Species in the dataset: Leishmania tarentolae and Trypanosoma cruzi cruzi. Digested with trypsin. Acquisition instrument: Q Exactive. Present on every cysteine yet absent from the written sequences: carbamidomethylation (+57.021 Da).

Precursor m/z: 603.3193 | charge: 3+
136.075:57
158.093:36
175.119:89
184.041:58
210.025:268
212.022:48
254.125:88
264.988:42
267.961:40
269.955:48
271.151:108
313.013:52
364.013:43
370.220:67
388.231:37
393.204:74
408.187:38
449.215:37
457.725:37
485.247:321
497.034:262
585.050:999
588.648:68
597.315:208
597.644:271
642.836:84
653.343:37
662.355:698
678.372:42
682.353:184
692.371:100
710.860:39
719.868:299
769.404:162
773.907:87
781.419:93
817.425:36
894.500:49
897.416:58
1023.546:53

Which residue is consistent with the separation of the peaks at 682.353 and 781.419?
For a gap of 99.066, the match is valine (V), with residue mass 99.068.

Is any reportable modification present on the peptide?
Yes; deamidation on N4.

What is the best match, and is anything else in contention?
NRVN(+0.98)SGRELVGTVYSR (very strong, 99%)

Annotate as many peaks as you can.
- y_1, 175.119
- y_6, 682.353
- y_7, 781.419
- y_8, 894.500
- y_9, 1023.546
- y_12(2+), 662.355
- y_13(2+), 719.868
- y_14(2+), 769.404
- b_2, 271.151
- b_3, 370.220
- b_4, 485.247
- b_7(2+), 393.204
- b_8(2+), 457.725
- b_12(2+), 642.836
- b_13(2+), 692.371
- b_14(2+), 773.907
- b_15(2+), 817.425
- y_1-NH3, 158.093
- y_3-NH3, 408.187
- y_13-H2O(2+), 710.860
- b_2-NH3, 254.125
- b_8-NH3, 897.416
- b_8-NH3(2+), 449.215
- p-H2O(3+), 597.315
- p-NH3(3+), 597.644
- imm Y, 136.075

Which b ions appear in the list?
b2, b3, b4, b7, b8, b12, b13, b14 and b15.

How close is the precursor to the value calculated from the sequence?
That is an error of +1.3 ppm, since the calculated m/z is 603.3185.